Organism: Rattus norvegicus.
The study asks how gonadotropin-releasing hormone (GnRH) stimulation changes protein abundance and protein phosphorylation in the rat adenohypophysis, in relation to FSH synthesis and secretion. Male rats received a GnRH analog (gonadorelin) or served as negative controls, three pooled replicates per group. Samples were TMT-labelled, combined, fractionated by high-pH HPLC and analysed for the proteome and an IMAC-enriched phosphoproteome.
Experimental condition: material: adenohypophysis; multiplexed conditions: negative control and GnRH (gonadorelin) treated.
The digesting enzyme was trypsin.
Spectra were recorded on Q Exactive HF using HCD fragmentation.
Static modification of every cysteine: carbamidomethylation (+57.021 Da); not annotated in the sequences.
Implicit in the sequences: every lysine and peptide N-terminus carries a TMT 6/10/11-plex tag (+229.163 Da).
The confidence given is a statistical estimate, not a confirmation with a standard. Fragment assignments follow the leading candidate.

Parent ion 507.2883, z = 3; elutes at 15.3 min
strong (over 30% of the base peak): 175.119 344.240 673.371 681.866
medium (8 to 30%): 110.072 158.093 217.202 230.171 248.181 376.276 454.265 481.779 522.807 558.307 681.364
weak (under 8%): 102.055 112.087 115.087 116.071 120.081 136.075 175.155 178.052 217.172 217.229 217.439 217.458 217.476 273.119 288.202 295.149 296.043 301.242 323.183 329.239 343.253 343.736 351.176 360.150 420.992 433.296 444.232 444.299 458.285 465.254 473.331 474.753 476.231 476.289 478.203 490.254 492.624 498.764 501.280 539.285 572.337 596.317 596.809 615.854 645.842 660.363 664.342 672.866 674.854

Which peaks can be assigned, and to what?
immonium E = 102.055 | immonium R-NH3 = 112.087 | y1-NH3 = 158.093 | y1 = 175.119 | intact tag = 230.171 | y2-NH3 = 273.119 | a1 = 301.242 | b1 = 329.239 | y3-NH3 = 360.150 | b4(2+) = 458.285 | y6(2+) = 481.779 | precursor-H2O(3+) = 501.280 | b5(2+) = 522.807 | y7(2+) = 539.285 | b3 = 558.307 | b6(2+) = 572.337 | y8(2+) = 596.317 | b7(2+) = 615.854 | b8(2+) = 673.371

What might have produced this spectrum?
VNDKEVSDR - confident

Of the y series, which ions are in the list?
y1, y6, y7 and y8.

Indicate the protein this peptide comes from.
Breakpoint cluster region protein (Bcr, F1LXF1), residues 192 to 200.

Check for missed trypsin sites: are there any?
The number of missed sites is 1: after K4.

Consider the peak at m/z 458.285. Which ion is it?
Assignment for m/z 458.285: b4(2+), i.e. the first 4 residues (VNDK), charge 2+.